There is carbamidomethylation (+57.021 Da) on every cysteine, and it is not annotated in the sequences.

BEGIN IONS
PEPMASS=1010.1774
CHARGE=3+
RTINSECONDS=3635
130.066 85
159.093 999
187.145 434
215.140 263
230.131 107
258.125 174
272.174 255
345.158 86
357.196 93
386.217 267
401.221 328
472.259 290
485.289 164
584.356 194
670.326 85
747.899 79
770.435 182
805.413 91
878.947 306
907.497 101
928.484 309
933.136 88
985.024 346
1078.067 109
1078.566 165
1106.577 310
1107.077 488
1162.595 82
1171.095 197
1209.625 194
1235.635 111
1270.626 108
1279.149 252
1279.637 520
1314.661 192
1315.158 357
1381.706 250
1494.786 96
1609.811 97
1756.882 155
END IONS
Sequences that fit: {"TLWASEEGWLVFDITATSNHWVVNPR": 0.99}
Formula: C140H202N36O40; Monoisotopic mass: 3027.4879 Da; Error: +7.4 ppm; Matched intensity: 88%; Protein's organism: Homo sapiens; Neutral mass: 3027.510 Da
Peak identities: 159.093 is W immonium; 187.145 is a2; 215.140 is b2; 230.131 is internal WA-CO; 258.125 is internal WA; 272.174 is y2; 345.158 is internal WAS; 357.196 is internal GWL; 386.217 is y3; 401.221 is b3; 472.259 is b4; 485.289 is y4; 584.356 is y5; 670.326 is b6-H2O; 747.899 is y13(2+); 770.435 is y6; 805.413 is y14(2+); 878.947 is y15(2+); 907.497 is y7; 928.484 is y16(2+); 985.024 is y17(2+); 1078.067 is y18(2+); 1078.566 is y18(2+) isotope; 1106.577 is y19(2+); 1107.077 is y19(2+) isotope; 1162.595 is y20-NH3(2+); 1171.095 is y20(2+); 1209.625 is y10; 1270.626 is y22-NH3(2+); 1314.661 is y23(2+); 1315.158 is y23(2+) isotope; 1381.706 is y12; 1494.786 is y13; 1609.811 is y14; 1756.882 is y15

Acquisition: This one is from Homo sapiens. Cleavage enzyme: trypsin. Note that fragmentation was by HCD.